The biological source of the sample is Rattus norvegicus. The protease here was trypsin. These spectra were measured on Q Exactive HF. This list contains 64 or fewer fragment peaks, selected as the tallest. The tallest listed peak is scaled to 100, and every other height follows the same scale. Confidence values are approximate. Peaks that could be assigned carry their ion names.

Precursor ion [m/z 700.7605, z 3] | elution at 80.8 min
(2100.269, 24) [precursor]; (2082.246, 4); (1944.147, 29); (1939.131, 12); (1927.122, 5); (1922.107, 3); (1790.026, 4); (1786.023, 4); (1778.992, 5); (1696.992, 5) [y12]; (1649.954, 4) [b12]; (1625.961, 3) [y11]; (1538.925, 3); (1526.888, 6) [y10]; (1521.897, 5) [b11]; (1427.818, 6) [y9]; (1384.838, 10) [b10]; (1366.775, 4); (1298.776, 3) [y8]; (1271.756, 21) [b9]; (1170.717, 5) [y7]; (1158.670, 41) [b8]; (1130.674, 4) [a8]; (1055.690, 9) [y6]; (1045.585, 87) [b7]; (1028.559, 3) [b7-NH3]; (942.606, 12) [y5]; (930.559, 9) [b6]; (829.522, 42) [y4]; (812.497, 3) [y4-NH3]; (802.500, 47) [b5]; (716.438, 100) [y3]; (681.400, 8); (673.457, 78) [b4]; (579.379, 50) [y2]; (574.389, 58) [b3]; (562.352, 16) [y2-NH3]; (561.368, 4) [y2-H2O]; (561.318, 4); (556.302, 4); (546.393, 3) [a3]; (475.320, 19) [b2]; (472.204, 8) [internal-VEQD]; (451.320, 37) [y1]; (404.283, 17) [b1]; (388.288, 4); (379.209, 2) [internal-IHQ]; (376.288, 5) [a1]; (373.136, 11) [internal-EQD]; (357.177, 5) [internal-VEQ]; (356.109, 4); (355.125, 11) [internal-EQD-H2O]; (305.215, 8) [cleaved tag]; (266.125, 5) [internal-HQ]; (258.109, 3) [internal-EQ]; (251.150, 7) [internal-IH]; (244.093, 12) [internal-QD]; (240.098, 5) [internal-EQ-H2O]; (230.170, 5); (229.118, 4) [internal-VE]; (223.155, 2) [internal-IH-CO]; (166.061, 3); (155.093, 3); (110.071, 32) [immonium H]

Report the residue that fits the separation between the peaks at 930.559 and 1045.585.
The separation is 115.026, consistent with aspartate (D) at residue mass 115.027.

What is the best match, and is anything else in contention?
{"(tmtpro)-VAVVEQDLIIHQK(tmtpro)": 0.99}

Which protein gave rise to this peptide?
Microtubule-associated protein 1A (Map1a, P34926), residues 1346 to 1358 (shared; other genes: 2).

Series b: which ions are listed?
b1, b2, b3, b4, b5, b6, b7, b8, b9, b10, b11 and b12.

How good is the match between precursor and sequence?
The calculated m/z is 700.7606, so the error is -0.1 ppm.

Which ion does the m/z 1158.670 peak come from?
At m/z 1158.670 the ion is b8, which denotes the first 8 residues (VAVVEQDL), charge 1+.